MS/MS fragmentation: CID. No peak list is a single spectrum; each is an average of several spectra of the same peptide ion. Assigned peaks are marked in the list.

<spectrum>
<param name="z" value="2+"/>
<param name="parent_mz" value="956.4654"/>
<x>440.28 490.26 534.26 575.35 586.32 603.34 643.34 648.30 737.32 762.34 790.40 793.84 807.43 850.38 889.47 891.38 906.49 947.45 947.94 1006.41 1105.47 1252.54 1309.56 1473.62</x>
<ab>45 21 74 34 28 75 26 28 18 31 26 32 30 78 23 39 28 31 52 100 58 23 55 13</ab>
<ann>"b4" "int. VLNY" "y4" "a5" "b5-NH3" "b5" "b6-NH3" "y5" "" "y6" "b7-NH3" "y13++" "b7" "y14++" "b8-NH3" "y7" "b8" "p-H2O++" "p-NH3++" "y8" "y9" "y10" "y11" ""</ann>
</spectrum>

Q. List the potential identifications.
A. LVLNYGFVDENNPFDR 99%

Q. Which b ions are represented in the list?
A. b4, b5, b7 and b8.

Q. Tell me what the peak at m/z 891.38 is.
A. At m/z 891.38 the ion is y7, which denotes the last 7 residues (ENNPFDR), charge 1+.